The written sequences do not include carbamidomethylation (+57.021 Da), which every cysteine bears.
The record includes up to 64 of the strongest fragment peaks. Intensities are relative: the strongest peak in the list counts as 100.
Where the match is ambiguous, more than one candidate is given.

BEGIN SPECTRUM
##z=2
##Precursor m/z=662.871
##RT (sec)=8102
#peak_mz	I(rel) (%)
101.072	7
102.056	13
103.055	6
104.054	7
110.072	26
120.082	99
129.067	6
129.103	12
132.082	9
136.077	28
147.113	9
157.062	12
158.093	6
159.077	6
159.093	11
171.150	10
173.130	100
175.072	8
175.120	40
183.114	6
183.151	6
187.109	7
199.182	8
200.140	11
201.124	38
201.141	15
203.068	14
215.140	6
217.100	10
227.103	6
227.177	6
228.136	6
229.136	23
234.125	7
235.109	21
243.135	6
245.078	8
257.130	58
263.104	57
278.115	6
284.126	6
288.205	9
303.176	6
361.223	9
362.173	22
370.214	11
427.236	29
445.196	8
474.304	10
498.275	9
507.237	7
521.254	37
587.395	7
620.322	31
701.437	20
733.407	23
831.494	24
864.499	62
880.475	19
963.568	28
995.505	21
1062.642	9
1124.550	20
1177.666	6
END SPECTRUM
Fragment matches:
175.120 → y1 +R
361.223 → y3 +SV
474.304 → y4 +L
587.395 → y5 +L
701.437 → y6 +N
864.499 → y7 +Y
963.568 → y8 +V
1062.642 → y9 +V
1177.666 → y10 +D
263.104 → b2 +FD
362.173 → b3 +V
158.093 → y1-17
235.109 → a2
120.082 → F immonium
136.077 → Y immonium
Likeliest peptide: FDVVYNLLSVR - confident, 99%
Modified residues: none; Elemental formula: C62H97N15O17; Intensity explained: 36%; Protein: NADH dehydrogenase [ubiquinone] iron-sulfur protein 3, mitochondrial (ALI1, A0A1D8PJ73); Location: 134-144; Precursor neutral mass: 1323.727 Da; Residues whose order the peaks leave open: S9-V10
Likely also present: SLEDFLVSMQR (2+, m/z 662.84): b2 201.124, b4 445.196, y4 521.254, y5 620.322, y6 733.407, y7 880.475, y8 995.505, y9 1124.550

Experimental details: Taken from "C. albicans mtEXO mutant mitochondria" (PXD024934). The sample was obtained from Candida albicans. Sample conditions: material: isolated mitochondria; extract: FASP trypsin digest. Digest: trypsin. Fragmentation: HCD; instrument: LTQ Orbitrap Elite.